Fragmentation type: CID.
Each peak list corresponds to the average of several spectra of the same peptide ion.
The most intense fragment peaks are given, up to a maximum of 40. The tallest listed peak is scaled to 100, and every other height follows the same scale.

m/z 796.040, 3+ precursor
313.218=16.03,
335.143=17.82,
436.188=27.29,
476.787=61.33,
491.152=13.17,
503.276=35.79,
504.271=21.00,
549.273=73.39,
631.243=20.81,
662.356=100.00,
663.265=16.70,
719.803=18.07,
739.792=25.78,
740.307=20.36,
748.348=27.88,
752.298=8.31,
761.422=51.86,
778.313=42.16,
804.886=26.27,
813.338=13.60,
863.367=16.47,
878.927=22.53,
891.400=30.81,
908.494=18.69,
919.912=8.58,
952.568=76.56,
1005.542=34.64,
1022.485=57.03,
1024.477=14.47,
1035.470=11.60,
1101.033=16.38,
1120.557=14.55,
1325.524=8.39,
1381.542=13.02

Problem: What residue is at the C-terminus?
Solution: R (arginine).

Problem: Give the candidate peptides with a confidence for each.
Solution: GLEDTDFLNNM(+15.99)DPFVILTC(+57.02)R (confidence 0.99)

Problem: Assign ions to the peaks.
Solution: 335.143 y2, 436.188 y3, 549.273 y4, 662.356 y5, 761.422 y6, 908.494 y7, 1005.542 y8, 503.276 y8^2+, 1120.557 y9, 748.348 y12^2+, 804.886 y13^2+, 631.243 b6, 778.313 b7, 891.400 b8, 1381.542 b12, 1035.470 y17-NH3^2+, 491.152 internal NNM(+15.99)D

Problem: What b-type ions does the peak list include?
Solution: b6, b7, b8 and b12.